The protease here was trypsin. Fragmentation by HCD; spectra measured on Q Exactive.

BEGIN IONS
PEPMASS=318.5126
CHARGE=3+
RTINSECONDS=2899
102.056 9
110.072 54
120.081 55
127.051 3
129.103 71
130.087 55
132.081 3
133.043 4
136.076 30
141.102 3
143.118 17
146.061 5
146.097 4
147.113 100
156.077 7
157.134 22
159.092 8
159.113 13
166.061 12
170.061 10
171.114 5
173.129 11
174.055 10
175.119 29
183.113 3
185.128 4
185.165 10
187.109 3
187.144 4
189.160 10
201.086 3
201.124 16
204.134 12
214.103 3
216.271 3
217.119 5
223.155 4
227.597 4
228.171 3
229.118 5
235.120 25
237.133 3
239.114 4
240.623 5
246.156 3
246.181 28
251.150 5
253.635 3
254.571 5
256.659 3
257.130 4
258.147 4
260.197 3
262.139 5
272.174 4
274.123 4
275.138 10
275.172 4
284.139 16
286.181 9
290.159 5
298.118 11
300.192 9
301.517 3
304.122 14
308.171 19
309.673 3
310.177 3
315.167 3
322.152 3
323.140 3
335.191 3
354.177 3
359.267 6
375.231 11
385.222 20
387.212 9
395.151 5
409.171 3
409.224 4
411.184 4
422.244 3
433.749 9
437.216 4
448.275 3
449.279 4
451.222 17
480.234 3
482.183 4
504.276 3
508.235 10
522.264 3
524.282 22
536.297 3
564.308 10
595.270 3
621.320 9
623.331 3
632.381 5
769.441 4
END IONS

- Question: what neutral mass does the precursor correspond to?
  In daltons, 952.516, from (m/z − 1.00728) × 3.

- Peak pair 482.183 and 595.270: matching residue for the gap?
  Gap 113.087: leucine or isoleucine (L/I), residue mass 113.084.

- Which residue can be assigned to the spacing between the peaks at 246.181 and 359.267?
  The separation is 113.086, consistent with leucine or isoleucine (L/I) at residue mass 113.084.

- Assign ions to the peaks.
  110.072,imm(H)
129.103,y1-H2O
130.087,y1-NH3
133.043,imm(C(cam))
147.113,y1
228.171,y2-H2O
246.181,y2
322.152,b3
359.267,y3
385.222,y6++
395.151,internal PHC(cam)
411.184,internal HC(cam)L
433.749,y7++
482.183,b4
508.235,internal PHC(cam)L
595.270,b5
621.320,internal PHC(cam)LL
632.381,y5
769.441,y6

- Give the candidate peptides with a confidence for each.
  SPHC(cam)LLVK [firm, 99%]